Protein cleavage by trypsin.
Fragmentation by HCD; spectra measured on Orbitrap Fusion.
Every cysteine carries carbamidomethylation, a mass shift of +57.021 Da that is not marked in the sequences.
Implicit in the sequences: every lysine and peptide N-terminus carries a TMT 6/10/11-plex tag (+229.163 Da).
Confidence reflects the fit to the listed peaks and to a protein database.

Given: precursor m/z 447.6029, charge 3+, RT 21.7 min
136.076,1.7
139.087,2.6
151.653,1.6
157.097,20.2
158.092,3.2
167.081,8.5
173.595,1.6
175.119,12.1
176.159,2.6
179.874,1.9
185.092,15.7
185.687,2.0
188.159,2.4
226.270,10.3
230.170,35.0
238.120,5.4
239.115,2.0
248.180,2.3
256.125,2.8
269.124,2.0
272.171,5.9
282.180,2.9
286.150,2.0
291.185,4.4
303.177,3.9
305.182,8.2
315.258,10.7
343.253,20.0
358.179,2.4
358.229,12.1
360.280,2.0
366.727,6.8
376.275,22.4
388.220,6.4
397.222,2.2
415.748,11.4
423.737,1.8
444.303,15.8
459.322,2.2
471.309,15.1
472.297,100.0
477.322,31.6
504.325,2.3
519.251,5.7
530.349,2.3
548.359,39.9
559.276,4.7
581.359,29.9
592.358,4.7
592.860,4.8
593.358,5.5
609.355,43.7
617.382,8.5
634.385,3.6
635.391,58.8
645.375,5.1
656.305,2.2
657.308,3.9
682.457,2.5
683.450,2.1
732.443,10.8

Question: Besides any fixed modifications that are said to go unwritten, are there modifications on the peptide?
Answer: None.

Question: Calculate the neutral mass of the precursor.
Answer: Subtract 1.00728 from the m/z and multiply the result by 3: 1339.787 Da.

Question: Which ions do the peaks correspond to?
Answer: {"157.097": "int. PS-CO", "167.081": "int. PS-H2O", "185.092": "int. PS", "230.170": "tag ion", "305.182": "b3²⁺", "315.258": "a1", "343.253": "b1", "366.727": "y5²⁺", "376.275": "y1", "388.220": "b5-H2O²⁺", "397.222": "b5²⁺", "423.737": "b6-H2O²⁺", "444.303": "a2", "472.297": "b2", "477.322": "y2", "530.349": "y3-H2O", "548.359": "y3", "581.359": "a3", "609.355": "b3", "617.382": "y4-H2O", "635.391": "y4", "732.443": "y5"}

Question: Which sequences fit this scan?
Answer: LEHPSATK [confident]

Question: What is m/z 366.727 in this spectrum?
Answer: m/z 366.727 corresponds to y5²⁺, i.e. the last 5 residues (PSATK), charge 2+.

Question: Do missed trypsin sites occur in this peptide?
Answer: Missed cleavages: none.